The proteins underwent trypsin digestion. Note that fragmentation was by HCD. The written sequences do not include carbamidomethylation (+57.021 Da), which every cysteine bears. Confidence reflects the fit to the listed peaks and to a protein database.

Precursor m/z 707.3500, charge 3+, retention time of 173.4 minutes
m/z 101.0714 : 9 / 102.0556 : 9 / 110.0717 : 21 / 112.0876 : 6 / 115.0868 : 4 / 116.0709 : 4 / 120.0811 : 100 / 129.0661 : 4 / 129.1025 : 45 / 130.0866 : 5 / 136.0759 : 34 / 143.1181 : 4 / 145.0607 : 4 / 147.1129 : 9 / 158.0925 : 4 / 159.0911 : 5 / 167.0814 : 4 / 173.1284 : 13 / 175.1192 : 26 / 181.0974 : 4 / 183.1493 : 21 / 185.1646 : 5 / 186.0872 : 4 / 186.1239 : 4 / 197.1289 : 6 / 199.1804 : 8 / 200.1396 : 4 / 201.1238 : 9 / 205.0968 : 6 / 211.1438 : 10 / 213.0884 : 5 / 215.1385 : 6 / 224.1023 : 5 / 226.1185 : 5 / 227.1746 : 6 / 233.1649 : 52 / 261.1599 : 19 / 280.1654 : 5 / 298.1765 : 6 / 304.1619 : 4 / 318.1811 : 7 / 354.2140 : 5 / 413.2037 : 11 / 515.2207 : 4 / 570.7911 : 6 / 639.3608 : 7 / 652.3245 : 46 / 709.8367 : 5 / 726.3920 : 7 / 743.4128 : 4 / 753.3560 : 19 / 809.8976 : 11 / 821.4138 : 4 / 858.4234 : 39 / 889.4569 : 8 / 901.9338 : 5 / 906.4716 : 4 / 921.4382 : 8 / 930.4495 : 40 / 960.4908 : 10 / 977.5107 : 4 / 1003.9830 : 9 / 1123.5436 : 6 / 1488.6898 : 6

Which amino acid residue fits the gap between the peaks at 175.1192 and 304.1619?
With a residue mass of 129.0426, glutamate (E) matches the gap of 129.0427.

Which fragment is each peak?
175.12: y1; 304.16: y2; 280.17: y4^2; 743.41: y6; 906.47: y7; 977.51: y8; 570.79: y9^2; 652.32: y10^2; 709.84: y11^2; 753.36: y12^2; 809.90: y13^2; 858.42: y14^2; 901.93: y15^2; 930.45: y16^2; 1003.98: y17^2; 261.16: b2; 318.18: b3; 158.09: y1-NH3; 639.36: y5-NH3; 726.39: y6-NH3; 889.46: y7-NH3; 960.49: y8-NH3; 1123.54: y9-NH3; 1488.69: y12-NH3; 921.44: y16-H2O^2; 233.16: a2; 145.06: internal-GS; 173.13: internal-LS-CO; 183.15: internal-PL-CO; 197.13: internal-PV; 201.12: internal-LS; 205.10: internal-FG; 211.14: internal-PL; 298.18: internal-SPL; 413.20: internal-PLSD; 102.06: imm E; 112.09: imm R-NH3; 120.08: imm F; 136.08: imm Y

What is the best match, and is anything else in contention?
LFGSPLSDYYAYSPVRER
ID confidence: 99%

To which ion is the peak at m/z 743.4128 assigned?
The signal at m/z 743.4128 corresponds to y6, namely the last 6 residues (SPVRER), charge 1+.

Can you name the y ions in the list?
y1, y2, y4, y6, y7, y8, y9, y10, y11, y12, y13, y14, y15, y16 and y17.